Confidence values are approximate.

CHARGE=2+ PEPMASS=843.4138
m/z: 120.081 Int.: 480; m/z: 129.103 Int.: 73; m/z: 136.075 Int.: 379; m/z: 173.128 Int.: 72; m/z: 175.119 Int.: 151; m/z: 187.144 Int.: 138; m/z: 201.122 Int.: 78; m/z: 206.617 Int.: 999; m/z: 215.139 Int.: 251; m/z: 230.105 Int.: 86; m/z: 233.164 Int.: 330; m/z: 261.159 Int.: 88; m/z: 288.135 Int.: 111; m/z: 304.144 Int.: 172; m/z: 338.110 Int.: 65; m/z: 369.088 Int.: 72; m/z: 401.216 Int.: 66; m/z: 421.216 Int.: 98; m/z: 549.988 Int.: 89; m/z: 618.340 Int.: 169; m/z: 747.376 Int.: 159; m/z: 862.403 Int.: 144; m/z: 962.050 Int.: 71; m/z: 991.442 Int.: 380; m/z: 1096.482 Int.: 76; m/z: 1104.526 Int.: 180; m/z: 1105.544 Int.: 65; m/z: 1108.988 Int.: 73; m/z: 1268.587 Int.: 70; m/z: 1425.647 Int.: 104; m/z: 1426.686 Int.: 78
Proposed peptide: LFGTYIEDEGISWR - 0.99
Modifications: none; Formula: C78H112N18O24; Monoisotopic mass: 1684.8097 Da; Mass error: +2.0 ppm; Explained intensity: 52%; Bond coverage: 7 of 13; Source protein: Peroxiredoxin (PFDSM3638_03585, A0A5C0XQA1); Location: 109-122; Taxon: Pyrococcus furiosus; Precursor neutral mass: 1684.813 Da
Fragment ions: 175.119 (y1), 618.340 (y5), 747.376 (y6), 862.403 (y7), 991.442 (y8), 1104.526 (y9), 1425.647 (y12), 261.159 (b2), 401.216 (b4-18), 233.164 (a2), 173.128 (internal IS-28), 201.122 (internal IS), 120.081 (imm F), 136.075 (imm Y)

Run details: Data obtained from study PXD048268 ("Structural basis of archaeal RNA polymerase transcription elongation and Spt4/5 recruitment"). The origin of the sample is Pyrococcus furiosus. Recorded for this sample: material: His-tag affinity eluate from cell lysate; genotype: His-tagged rpoD (RNA polymerase subunit D); treatment: pulldown bait: His-tagged RNA polymerase; time: 12 hours growth; medium: half-strength SME with yeast extract, peptone, pyruvate; setting: 95 °C, anaerobic. Digest: trypsin. MS instrument: Q Exactive HF.